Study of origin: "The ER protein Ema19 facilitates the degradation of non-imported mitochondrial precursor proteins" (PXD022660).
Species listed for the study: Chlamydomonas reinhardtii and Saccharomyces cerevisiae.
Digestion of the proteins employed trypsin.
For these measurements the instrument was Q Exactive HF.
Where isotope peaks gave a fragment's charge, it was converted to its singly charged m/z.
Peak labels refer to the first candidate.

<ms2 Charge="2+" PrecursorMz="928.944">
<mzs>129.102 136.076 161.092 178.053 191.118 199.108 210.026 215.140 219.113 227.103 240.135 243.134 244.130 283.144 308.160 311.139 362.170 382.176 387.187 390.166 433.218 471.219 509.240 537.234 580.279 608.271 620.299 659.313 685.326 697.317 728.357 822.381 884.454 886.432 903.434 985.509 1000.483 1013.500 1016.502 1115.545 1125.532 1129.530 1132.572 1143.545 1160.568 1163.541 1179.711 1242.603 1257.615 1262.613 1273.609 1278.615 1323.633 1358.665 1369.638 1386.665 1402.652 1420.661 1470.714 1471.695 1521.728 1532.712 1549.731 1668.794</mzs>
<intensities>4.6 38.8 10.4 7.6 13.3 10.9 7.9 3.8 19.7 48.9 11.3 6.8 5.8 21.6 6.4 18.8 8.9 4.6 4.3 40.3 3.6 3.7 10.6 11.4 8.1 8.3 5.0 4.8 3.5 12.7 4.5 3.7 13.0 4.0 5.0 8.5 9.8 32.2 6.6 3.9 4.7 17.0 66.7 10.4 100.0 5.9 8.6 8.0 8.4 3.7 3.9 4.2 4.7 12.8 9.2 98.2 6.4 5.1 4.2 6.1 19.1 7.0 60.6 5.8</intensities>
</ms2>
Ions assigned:
ion	m/z
y2	161.092
y3	308.160
y4	471.219
y6	697.317
y9	1129.530
y10	1242.603
y12	1470.714
b4	387.187
b7	728.357
b8	884.454
b9	1013.500
b10	1160.568
b11	1257.615
b12	1386.665
b13	1549.731
b3-H2O	240.135
b10-NH3	1143.545
b12-NH3	1369.638
b12-NH3 2+	685.326
b13-NH3	1532.712
a9	985.509
a10	1132.572
a12	1358.665
a13	1521.728
int FA-CO	191.118
int PE-CO	199.108
int LE-CO	215.140
int FA	219.113
int PE	227.103
int LE	243.134
int YF-CO	283.144
int YF	311.139
int YFA	382.176
int PEY	390.166
int REF	433.218
int FPEY	537.234
int PEYFA	608.271
Imm-Y	136.076
Sequences that fit:
1. GSLENNIREFPEYFAA 99%
Modifications: none
Formula: C84H121N21O27
Calculated monoisotopic mass: 1855.8741 Da
Explained intensity: 83%
Taxon: Saccharomyces cerevisiae
Precursor neutral mass: 1855.873 Da
Termini: one end was not made by the enzyme
Order not shown by the fragments: G1-E4